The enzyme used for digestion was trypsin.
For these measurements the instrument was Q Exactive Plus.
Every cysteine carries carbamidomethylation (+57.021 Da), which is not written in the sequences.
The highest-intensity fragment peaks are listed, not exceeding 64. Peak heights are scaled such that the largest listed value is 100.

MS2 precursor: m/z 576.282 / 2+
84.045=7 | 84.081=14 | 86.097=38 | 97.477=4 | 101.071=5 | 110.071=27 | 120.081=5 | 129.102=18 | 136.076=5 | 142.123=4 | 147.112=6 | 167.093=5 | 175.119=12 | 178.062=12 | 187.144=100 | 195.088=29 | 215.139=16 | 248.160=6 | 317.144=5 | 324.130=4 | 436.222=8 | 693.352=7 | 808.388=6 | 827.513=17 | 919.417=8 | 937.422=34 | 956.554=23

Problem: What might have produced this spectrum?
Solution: TIEDSGIGMTK
Confidence: 99%

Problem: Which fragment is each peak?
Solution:
m/z 84.045: imm(E-H2O)
m/z 84.081: imm(K-NH3)
m/z 86.097: imm(L/I)
m/z 129.102: y1-H2O
m/z 147.112: y1
m/z 187.144: a2
m/z 215.139: b2
m/z 248.160: y2
m/z 436.222: y4
m/z 693.352: y7
m/z 808.388: y8
m/z 919.417: y9-H2O
m/z 937.422: y9

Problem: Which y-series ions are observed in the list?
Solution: y1, y2, y4, y7, y8 and y9.

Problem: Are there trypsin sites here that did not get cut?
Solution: It has none.

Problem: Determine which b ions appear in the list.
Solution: b2.

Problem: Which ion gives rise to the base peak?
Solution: Ion a2 is the peak at m/z 187.144: the first 2 residues (TI), charge 1+, minus CO.